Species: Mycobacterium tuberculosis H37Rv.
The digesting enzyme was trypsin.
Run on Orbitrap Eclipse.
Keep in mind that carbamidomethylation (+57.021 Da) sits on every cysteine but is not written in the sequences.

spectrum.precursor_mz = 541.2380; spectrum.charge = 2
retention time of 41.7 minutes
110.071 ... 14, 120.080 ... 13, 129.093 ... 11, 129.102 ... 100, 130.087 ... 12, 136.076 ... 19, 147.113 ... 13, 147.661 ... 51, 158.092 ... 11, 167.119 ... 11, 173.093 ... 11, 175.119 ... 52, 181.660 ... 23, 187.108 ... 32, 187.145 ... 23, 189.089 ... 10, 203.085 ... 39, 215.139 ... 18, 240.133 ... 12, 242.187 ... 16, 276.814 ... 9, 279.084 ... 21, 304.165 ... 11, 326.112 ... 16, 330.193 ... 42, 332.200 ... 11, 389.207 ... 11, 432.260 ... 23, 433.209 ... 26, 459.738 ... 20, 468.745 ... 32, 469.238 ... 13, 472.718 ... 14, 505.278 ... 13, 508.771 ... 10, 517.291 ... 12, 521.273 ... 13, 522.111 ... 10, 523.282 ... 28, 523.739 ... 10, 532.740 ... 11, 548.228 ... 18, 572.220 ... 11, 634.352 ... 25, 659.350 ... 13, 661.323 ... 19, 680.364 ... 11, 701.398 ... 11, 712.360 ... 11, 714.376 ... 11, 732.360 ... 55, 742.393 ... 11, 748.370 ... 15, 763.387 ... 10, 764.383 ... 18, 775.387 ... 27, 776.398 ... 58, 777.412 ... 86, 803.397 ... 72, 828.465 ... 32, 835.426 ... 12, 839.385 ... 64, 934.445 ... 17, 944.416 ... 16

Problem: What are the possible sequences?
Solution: M(ox)MAALDEER - 0.90 or MM(ox)AALDEER - 0.10
The peaks do not settle the modification site.

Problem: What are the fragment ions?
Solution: 158.092 y1-NH3 | 175.119 y1 | 279.084 b2 | 304.165 y2 | 433.209 y3 | 548.228 y4 | 661.323 y5 | 732.360 y6 | 803.397 y7 | 934.445 y8

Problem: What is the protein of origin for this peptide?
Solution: Probable macrolide-transport ATP-binding protein ABC transporter (Rv1473, O53164), residues 307 to 315.

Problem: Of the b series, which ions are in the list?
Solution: b2.

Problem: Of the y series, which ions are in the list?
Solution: y1, y2, y3, y4, y5, y6, y7 and y8.